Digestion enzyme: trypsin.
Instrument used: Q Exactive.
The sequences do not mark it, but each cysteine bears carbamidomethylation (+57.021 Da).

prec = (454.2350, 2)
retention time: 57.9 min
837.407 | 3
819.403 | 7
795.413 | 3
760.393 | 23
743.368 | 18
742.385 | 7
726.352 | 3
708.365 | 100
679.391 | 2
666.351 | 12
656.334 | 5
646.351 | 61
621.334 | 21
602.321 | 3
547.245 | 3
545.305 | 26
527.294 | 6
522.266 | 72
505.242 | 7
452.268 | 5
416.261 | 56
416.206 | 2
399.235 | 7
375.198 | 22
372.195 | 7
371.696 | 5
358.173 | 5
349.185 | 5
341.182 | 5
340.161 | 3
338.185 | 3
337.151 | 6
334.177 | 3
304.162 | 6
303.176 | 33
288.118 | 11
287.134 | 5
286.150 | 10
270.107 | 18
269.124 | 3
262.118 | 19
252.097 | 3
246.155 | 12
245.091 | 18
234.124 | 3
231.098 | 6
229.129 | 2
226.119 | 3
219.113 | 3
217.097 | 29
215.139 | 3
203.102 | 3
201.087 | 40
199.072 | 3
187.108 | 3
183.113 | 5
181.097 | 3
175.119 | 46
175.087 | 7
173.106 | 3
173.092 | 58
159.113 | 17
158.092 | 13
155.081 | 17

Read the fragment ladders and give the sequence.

Precursor record: m/z 454.2350 | charge 2+ | neutral mass 906.455 Da.

The y series is read from the C-terminus and starts from water plus a proton (19.018):
y1 175.119: +156.101 = R
y2 246.155: +71.036 = A
y3 303.176: +57.021 = G
y4 416.261: +113.085 = L/I
y5 545.305: +129.044 = E
y6 646.351: +101.046 = T
y7 760.393: +114.042 = N
Going from the last y ion to the whole peptide (MH+): 147.07 = F

The matched sequence, FNTELGAR, has a theoretical mass of 906.456 Da. The masses do not tell L from I, so that choice is not read from the ladders.

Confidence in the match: almost certain
Peak labels: 175.119 y1, 246.155 y2, 303.176 y3, 416.261 y4, 545.305 y5, 646.351 y6, 760.393 y7, 262.118 b2, 158.092 y1-NH3, 229.129 y2-NH3, 286.150 y3-NH3, 399.235 y4-NH3, 527.294 y5-H2O, 742.385 y7-H2O, 743.368 y7-NH3, 371.696 y7-H2O 2+, 245.091 b2-NH3, 234.124 a2, 203.102 internal-TE-CO, 231.098 internal-TE
Apparently also in the isolation window: AESVFAER (2+), giving 201.087 b2, 288.118 b3, 304.162 y2, 375.198 y3, 522.266 y4, 621.334 y5, 708.365 y6, 837.407 y7